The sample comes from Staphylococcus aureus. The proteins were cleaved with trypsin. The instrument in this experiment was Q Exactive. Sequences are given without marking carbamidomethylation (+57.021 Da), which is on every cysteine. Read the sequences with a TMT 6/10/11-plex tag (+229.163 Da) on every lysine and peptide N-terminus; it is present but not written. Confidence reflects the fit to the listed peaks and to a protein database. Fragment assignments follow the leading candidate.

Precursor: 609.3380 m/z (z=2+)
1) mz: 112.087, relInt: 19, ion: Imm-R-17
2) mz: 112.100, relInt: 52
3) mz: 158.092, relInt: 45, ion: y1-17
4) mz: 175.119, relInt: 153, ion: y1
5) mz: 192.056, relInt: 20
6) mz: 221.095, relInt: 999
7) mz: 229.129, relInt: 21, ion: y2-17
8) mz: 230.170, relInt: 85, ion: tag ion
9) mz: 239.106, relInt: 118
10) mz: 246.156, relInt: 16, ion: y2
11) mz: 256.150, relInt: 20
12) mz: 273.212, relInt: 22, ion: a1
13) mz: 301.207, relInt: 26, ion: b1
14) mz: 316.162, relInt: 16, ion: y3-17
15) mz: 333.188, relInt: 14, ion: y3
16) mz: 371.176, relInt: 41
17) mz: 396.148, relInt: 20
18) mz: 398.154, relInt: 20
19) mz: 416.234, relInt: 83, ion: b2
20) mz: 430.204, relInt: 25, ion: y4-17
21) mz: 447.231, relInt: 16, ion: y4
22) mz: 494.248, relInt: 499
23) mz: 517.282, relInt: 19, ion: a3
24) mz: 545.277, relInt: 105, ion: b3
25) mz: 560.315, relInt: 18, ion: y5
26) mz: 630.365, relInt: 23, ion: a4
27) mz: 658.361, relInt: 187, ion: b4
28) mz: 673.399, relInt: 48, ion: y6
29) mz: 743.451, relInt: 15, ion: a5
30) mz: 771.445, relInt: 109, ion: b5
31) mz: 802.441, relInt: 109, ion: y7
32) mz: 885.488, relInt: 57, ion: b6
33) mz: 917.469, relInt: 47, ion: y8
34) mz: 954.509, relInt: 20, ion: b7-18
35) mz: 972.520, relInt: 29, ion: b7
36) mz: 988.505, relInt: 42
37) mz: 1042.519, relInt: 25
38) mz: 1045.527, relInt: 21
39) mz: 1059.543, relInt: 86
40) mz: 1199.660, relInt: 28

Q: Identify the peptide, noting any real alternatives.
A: ADELINSAR (prob. 0.99)

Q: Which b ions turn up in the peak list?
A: b1, b2, b3, b4, b5, b6 and b7.

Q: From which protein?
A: CDP-glycerol glycerophosphotransferase (AS572_09520, A0AAP7YTE9), residues 285 to 293 (other genes whose proteins hold it: 22).